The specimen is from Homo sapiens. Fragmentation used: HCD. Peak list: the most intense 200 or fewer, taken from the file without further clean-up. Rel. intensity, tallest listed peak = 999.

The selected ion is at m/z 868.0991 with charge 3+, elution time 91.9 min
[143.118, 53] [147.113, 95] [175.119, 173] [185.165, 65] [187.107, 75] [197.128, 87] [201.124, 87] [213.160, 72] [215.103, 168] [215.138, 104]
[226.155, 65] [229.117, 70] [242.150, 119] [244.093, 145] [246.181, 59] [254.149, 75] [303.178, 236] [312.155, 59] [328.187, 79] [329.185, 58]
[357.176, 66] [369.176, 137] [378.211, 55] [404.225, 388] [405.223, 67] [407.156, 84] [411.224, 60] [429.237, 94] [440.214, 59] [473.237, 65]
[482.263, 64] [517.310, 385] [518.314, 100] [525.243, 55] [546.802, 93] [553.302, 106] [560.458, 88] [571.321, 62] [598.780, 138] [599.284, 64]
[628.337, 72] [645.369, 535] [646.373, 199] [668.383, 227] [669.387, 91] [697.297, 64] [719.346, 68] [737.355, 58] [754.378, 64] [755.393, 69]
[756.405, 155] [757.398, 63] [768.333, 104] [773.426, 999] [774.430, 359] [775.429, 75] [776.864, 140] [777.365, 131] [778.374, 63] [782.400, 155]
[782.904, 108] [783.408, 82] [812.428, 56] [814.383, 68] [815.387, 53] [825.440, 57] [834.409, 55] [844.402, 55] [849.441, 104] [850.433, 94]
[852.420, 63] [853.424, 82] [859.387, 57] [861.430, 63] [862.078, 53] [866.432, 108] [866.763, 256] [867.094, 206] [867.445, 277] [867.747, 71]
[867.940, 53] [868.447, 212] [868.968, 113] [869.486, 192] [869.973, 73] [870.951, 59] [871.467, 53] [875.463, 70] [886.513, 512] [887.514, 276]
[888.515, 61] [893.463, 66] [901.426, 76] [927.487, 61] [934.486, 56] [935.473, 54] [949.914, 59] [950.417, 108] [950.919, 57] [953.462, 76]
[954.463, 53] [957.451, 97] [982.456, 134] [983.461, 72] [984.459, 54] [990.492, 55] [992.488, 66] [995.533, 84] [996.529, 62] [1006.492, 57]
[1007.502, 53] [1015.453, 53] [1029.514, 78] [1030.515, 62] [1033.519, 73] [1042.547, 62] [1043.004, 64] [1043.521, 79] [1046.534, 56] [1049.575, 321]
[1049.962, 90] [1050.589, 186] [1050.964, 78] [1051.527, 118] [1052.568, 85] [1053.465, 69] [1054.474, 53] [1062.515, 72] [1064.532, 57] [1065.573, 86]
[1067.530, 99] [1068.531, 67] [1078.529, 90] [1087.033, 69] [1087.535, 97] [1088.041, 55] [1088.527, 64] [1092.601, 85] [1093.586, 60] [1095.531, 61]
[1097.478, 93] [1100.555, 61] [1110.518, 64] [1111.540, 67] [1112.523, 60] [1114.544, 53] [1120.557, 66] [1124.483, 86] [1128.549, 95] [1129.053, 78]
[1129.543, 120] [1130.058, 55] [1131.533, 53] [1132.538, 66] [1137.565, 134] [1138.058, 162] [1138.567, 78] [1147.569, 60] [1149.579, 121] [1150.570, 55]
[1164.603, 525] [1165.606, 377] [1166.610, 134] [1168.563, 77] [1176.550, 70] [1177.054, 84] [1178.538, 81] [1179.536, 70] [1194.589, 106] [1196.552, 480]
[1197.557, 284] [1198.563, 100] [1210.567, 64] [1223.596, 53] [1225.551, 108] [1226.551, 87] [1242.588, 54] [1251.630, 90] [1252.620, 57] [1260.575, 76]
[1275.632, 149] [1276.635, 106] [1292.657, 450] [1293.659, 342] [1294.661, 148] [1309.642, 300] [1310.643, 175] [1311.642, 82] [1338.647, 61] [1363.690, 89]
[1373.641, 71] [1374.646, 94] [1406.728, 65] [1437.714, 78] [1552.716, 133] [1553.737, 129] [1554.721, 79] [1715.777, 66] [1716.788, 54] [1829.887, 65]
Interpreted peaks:
175.119: y1+
187.107: a2+
197.128: int(IT-H2O)
201.124: int(DI-CO)
215.103: b2+
215.138: int(IT)
229.117: int(DI)
242.150: int(IQ)
244.093: int(NE)
303.178: y3+
328.187: b3+
357.176: int(NEI)
378.211: y7-H2O++
404.225: y4+
407.156: int(QDY)
411.224: b4-H2O+
429.237: b4+
482.263: b5-H2O+
517.310: y5+
518.314: y5+ isotope
598.780: b11++
599.284: b11++ isotope
628.337: y6-NH3+
645.369: y6+
646.373: y6+ isotope
719.346: b13++
756.405: y7-NH3+
773.426: y7+
774.430: y7+ isotope
775.429: y7+ 2nd isotope
776.864: b14++
777.365: b14++ isotope
834.409: b8-H2O+
852.420: b8+
853.424: b8+ isotope
866.432: y15-H2O++
886.513: y8+
887.514: y8+ isotope
888.515: y8+ 2nd isotope
935.473: b9-H2O+
953.462: b9+
954.463: b9+ isotope
992.488: y17-NH3++
1043.004: b18++
1049.575: y9+
1051.527: y18++
1078.529: y19-NH3++
1087.033: y19++
1087.535: y19++ isotope
1088.041: y19++ 2nd isotope
1128.549: y20-H2O++
1129.053: y20-H2O++ isotope
1137.565: y20++
1138.058: y20++ isotope
1138.567: y20++ 2nd isotope
1147.569: y10-NH3+
1164.603: y10+
1165.606: y10+ isotope
1166.610: y10+ 2nd isotope
1168.563: a11+
1178.538: b11-H2O+
1179.536: b11-H2O+ isotope
1196.552: b11+
1197.557: b11+ isotope
1198.563: b11+ 2nd isotope
1251.630: y22++
1275.632: y11-NH3+
1276.635: y11-NH3+ isotope
1292.657: y11+
1293.659: y11+ isotope
1294.661: y11+ 2nd isotope
1309.642: b12+
1310.643: b12+ isotope
1311.642: b12+ 2nd isotope
1437.714: b13+
1552.716: b14+
1715.777: b15+
1716.788: b15+ isotope
Putative peptide: VDITATNHTNEIQDYLQQLTGAR picked at isotope +1
Match probability: 90%
Mods: none
Elemental formula: C110H177N33O40
Calculated mass: 2600.2831 Da
Intensity explained: 56%
Bonds covered: 18 of 22
Protein: Glutaredoxin-1 (GLRX, P35754)